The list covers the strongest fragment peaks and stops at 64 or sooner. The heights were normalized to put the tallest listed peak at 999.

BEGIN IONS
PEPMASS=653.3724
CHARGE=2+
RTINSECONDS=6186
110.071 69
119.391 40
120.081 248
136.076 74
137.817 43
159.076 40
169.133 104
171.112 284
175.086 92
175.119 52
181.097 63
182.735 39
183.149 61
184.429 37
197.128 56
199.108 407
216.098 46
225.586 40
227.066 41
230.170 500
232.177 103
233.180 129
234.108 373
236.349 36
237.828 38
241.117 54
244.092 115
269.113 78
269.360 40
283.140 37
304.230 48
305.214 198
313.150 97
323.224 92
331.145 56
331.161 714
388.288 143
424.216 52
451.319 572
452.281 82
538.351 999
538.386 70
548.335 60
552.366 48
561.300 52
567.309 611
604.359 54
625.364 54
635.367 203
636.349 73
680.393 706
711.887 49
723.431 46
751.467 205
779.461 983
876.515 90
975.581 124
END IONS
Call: (+304.21)-FDLVPVPTN
Estimated confidence: very high
Also possible: n/a
Elemental formula: C55[13C]7H97N11[15N]2O17
Calculated monoisotopic mass: 1304.7301 Da
Mass error: +0.1 ppm
Bond coverage: 7 of 8
From protein: Gelsolin (GSN, P06396)
Location: 76-84
Termini: one end was not made by the enzyme
Order not fixed by the main ion series: T8-N9
Assignments: 120.081 [imm. F]; 169.133 [int. VP-CO]; 171.112 [int. PT-CO]; 181.097 [int. PT-H2O]; 197.128 [int. VP]; 199.108 [int. PT]; 216.098 [y2-H2O]; 234.108 [y2]; 305.214 [tag ion]; 313.150 [y3-H2O]; 331.161 [y3]; 452.281 [b1]; 567.309 [b2]; 680.393 [b3]; 751.467 [a4]; 779.461 [b4]; 876.515 [b5]; 975.581 [b6]

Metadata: The material is from Homo sapiens. The peptides come from proteins digested with trypsin. Tandem mass spectra were obtained on Orbitrap Exploris 480 by means of HCD fragmentation.